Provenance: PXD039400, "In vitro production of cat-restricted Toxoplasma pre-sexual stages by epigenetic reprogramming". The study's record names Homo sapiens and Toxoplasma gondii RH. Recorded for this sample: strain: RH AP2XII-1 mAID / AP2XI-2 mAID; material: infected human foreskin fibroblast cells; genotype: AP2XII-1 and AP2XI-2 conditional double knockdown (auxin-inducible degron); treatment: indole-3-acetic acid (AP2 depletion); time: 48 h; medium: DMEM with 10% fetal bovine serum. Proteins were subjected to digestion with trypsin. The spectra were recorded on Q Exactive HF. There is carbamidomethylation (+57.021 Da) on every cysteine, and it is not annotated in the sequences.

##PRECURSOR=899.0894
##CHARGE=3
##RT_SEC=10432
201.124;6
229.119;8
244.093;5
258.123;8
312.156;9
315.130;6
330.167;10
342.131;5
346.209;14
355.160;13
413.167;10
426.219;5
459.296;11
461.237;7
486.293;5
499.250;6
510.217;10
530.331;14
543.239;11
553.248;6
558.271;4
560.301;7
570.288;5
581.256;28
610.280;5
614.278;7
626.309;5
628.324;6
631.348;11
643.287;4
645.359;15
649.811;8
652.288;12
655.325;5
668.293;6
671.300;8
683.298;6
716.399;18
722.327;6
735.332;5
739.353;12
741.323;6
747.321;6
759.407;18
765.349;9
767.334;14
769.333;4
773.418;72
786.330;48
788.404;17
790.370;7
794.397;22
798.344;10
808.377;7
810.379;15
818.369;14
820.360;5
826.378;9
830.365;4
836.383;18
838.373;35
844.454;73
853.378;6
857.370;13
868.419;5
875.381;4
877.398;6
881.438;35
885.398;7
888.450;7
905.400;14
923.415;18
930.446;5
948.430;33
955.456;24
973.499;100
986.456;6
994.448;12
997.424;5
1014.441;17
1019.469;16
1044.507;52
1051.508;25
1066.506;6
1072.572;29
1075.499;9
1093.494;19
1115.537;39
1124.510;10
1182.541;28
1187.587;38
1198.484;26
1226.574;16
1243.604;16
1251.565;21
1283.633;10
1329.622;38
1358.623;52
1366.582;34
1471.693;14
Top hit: AWPAPDEAPSASAEQDVEAGADALAQK (confidence 0.99)
Modifications: none
Formula: C115H175N31O44
Calculated mass: 2694.2409 Da
Mass error: +2.0 ppm
Share of listed intensity explained: 38%
Bonds covered: 16 of 26
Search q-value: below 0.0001
From protein: Aromatic and large neutral amino acid transporter 5-3 (ApiAT5-3, A0A7J6K338)
Precursor neutral mass: 2694.246 Da
Order not shown by the fragments: A1-W2, P3-A4, P5-E7, P9-A11, S12-A13, E14-Q15, A25-K27
Peak assignments:
973.499 → y10
844.454 → y9
773.418 → y8
1187.587 → y12
838.373 → b8
1072.572 → y11
581.256 → int. PAPDEA
1251.565 → b13
1093.494 → b11
716.399 → y7
645.359 → y6
810.379 → a8
530.331 → y5
767.334 → b7
346.209 → y3
543.239 → int. PSASAE
459.296 → y4
510.217 → int. PAPDE
413.167 → int. APDE
1075.499 → b11-H2O
258.123 → b2
649.811 → y13-NH3^2
628.324 → y6-NH3
315.130 → int. AGAD
342.131 → int. PDE
426.219 → b4
820.360 → b8-H2O
244.093 → int. GAD